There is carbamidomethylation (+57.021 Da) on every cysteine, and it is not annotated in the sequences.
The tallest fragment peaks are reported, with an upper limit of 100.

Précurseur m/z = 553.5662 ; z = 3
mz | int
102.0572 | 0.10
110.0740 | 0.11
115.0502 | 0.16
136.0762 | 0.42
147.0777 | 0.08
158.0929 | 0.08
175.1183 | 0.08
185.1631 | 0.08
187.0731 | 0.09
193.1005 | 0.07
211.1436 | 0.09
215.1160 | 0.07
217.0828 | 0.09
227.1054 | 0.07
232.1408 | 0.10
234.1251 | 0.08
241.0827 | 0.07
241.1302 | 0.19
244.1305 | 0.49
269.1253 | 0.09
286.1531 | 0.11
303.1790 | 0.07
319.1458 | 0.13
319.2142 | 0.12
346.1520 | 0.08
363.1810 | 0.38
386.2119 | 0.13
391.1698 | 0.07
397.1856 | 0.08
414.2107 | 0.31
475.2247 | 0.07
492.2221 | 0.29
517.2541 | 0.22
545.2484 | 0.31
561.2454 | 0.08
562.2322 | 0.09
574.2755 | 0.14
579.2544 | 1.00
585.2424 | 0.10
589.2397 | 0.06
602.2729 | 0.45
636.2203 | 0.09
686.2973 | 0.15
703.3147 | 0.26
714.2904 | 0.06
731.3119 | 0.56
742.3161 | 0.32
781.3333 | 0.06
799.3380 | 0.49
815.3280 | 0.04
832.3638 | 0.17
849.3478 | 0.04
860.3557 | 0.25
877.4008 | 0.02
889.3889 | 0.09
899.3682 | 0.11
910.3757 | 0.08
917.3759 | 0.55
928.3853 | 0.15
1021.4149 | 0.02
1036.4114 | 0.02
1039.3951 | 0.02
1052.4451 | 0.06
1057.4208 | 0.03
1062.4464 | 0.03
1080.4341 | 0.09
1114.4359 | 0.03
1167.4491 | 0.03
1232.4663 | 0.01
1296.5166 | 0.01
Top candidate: REQMGEEGYSEMGR 99%
PTMs: none
Elemental formula: C65H103N21O26S2
Precursor error: -3.4 ppm
Matched intensity: 75%
Bond coverage: 12 of 13
Peak annotations:
mz,ion
175.1183,y1 +R
232.1408,y2 +G
363.1810,y3 +M
492.2221,y4 +E
579.2544,y5 +S
742.3161,y6 +Y
799.3380,y7 +G
928.3853,y8 +E
1057.4208,y9 +E
1114.4359,y10 +G
286.1531,b2 +RE
414.2107,b3 +Q
545.2484,b4 +M
602.2729,b5 +G
731.3119,b6 +E
860.3557,b7 +E
917.3759,b8 +G
1080.4341,b9 +Y
1296.5166,b11 +SE
714.2904,b12++ +M
158.0929,y1-NH3
215.1160,y2-NH3
346.1520,y3-NH3
561.2454,y5-H2O
562.2322,y5-NH3
781.3333,y7-H2O
391.1698,y7-H2O++
910.3757,y8-H2O
269.1253,b2-NH3
397.1856,b3-NH3
585.2424,b5-NH3
899.3682,b8-H2O
386.2119,a3
517.2541,a4
574.2755,a5
703.3147,a6
832.3638,a7
1052.4451,a9
217.0828,internal-SE
136.0762,Y immonium

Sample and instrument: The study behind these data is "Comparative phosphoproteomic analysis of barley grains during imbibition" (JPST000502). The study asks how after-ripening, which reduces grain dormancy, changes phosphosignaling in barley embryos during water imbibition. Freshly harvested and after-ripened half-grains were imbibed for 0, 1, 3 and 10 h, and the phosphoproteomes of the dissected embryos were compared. Sample conditions: organism: Hordeum vulgare; strain: Golden Promise; material: embryo; extract: phosphopeptide enrichment (HAMMOC, titania). Enzymatic digestion was performed using trypsin. Spectrometer: TripleTOF 5600.